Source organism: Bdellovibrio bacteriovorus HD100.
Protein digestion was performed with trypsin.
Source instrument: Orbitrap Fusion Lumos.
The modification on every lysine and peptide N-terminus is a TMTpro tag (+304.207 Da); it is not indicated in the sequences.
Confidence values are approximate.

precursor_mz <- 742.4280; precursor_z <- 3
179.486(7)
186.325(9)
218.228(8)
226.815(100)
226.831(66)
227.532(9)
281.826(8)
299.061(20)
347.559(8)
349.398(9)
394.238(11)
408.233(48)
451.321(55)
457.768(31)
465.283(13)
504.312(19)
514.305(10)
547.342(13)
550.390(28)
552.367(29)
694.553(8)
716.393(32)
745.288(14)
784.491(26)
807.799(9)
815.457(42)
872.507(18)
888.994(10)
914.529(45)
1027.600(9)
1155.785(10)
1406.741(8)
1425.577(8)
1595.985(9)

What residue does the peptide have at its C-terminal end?
Lysine (K).

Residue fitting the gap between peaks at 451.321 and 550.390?
Here the gap is 99.069, a match for valine (V) with its residue mass of 99.068.

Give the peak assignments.
451.321 is y1 | 550.390 is y2 | 784.491 is y4 | 504.312 is b2 | 716.393 is b4 | 815.457 is b5 | 914.529 is b6

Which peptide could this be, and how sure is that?
QAPDVVLLDGESFVK
Posterior probability: 0.99

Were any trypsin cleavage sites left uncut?
Zero missed sites.

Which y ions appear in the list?
y1, y2 and y4.

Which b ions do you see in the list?
b2, b4, b5 and b6.